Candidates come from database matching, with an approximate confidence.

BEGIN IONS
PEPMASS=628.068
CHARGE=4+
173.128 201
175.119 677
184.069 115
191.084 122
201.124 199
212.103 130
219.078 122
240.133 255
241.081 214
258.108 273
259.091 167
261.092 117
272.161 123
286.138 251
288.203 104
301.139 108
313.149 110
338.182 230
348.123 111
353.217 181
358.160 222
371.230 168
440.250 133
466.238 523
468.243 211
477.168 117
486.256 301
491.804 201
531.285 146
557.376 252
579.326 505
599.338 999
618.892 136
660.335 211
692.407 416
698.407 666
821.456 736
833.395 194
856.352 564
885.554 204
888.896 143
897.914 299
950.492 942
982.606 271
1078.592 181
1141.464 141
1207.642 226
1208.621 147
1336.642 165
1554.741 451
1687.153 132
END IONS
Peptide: KLEDLVQESMEEKEELLQYR
Estimated probability: 99%
Alternatives: none found
Modified residues: none
Chemical formula: C108H177N27O39S
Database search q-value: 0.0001
Protein match: Dystonin (Dst, A0ABK0LDQ5)
Residues: 1020-1039
Order not shown by the fragments: K1-E3, Q7-E8, S9-E11
Assigned peaks:
599.338,b5
950.492,y7
821.456,y6
175.119,y1
698.407,b6
466.238,y3
579.326,y4
1554.741,y12
692.407,y5
486.256,b4
897.914,y14-NH3 2+
258.108,int QE
338.182,y2
1207.642,y9
358.160,int LED
241.081,int EE-H2O
468.243,b4-H2O
660.335,y10-NH3 2+
833.395,y13-H2O 2+
1078.592,y8
353.217,b3-H2O
371.230,b3
259.091,int EE
531.285,y8-NH3 2+
191.084,int SM-CO
219.078,int SM
261.092,int ME
477.168,int ESME
348.123,int ESM

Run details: The origin of the sample is Rattus norvegicus. The study asks how the nuclear transport receptor importin-7 (IPO7) promotes tension-induced osteogenesis during orthodontic tooth movement. Rat bone marrow mesenchymal stem cells (BMSCs) under cyclic tensile strain were lysed, IPO7 was immunoprecipitated with an IgG control, and the co-precipitated proteins were identified by LC-MS/MS. The protease used was trypsin. The instrument in this experiment was Q Exactive. Charge deconvolution was applied to those fragments whose charge was readable.